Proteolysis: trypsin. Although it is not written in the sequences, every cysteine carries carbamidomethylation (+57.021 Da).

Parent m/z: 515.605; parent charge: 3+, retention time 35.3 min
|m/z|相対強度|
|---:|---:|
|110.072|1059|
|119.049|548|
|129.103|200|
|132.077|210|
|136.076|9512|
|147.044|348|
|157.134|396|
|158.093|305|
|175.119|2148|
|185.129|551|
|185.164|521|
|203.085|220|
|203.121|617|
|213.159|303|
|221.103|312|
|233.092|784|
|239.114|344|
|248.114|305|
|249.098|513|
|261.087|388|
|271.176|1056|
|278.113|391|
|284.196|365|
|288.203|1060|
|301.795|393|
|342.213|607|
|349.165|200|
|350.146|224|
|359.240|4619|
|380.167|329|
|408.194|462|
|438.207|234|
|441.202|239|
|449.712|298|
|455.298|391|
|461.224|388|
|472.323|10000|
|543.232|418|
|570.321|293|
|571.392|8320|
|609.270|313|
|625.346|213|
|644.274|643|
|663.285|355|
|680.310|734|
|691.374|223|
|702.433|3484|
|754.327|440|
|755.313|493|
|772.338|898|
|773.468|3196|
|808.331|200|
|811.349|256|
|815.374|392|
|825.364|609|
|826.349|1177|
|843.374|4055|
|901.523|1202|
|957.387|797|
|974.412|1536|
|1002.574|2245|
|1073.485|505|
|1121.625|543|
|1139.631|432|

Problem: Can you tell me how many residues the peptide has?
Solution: A total of 13 residues.

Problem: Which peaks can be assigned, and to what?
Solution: 175.119 is y1, 288.203 is y2, 359.240 is y3, 472.323 is y4, 571.392 is y5, 702.433 is y6, 773.468 is y7, 901.523 is y8, 1002.574 is y9, 1139.631 is y10, 570.321 is y10(2+), 691.374 is y12(2+), 278.113 is b2, 543.232 is b4, 644.274 is b5, 772.338 is b6, 843.374 is b7, 974.412 is b8, 1073.485 is b9, 158.093 is y1-17, 271.176 is y2-17, 342.213 is y3-17, 455.298 is y4-17, 1121.625 is y10-18, 625.346 is y11-18(2+), 261.087 is b2-17, 754.327 is b6-18, 755.313 is b6-17, 825.364 is b7-18, 826.349 is b7-17, 957.387 is b8-17, 815.374 is a7, 157.134 is LA-28 internal, 185.129 is LA internal, 185.164 is VL-28 internal, 203.085 is AM internal, 213.159 is VL internal, 221.103 is HT-18 internal, 239.114 is HT internal, 284.196 is VLA internal, 380.167 is NQH internal, 438.207 is HTQA internal, 110.072 is immonium H, 136.076 is immonium Y

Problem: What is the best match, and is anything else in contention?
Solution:
1. YNQHTQAMVLAIR (very strong, 99%)

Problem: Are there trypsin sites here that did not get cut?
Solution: None.

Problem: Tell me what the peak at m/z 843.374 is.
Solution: The peak at m/z 843.374 comes from b7, that is, the first 7 residues (YNQHTQA), charge 1+.

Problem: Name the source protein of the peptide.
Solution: 26S proteasome regulatory subunit RPN1 (SMACR_04798, A0A8S9A7L0), residues 263 to 275.

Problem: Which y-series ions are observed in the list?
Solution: y1, y2, y3, y4, y5, y6, y7, y8, y9, y10 and y12.